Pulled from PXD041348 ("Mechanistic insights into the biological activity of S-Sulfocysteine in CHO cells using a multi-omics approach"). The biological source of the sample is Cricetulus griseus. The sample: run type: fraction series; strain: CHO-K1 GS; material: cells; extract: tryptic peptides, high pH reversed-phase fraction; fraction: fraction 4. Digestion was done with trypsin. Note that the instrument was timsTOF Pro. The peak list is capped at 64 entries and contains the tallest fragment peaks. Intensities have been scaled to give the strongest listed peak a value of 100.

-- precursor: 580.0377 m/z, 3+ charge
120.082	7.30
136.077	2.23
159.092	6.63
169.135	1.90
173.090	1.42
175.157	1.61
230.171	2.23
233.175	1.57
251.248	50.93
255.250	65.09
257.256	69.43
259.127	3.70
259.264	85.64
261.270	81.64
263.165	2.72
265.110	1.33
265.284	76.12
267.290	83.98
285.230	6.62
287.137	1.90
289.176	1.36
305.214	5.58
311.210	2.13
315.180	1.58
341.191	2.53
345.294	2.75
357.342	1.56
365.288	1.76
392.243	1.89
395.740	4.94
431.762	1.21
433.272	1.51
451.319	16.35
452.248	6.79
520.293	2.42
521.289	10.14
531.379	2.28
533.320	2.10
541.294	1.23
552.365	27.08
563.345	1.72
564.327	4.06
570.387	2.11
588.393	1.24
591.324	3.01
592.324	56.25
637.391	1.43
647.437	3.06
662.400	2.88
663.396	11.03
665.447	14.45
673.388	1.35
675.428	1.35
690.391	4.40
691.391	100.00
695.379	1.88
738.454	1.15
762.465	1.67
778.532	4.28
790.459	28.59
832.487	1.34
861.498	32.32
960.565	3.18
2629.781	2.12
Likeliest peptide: [TMTpro]-SEAVVAVLLTK[TMTpro] 0.99
Modifications: a TMTpro tag on the N-terminus and a TMTpro tag on K11
Chemical formula: C67[13C]14H142N14[15N]4O22
Monoisotopic mass: 1737.0897 Da
Explained intensity: 34%
Precursor neutral mass: 1737.091 Da
Residues the ladder does not order: none
Peak identities: {"b4+": 691.39, "b3+": 592.32, "b6+": 861.50, "b5+": 790.46, "y2+": 552.37, "y1+": 451.32, "y3+": 665.45, "a4+": 663.40, "b2+": 521.29, "tag ion": 305.21, "y4+": 778.53, "a3+": 564.33, "b7+": 960.57, "y3-H2O+": 647.44, "b1+": 392.24, "a5+": 762.47}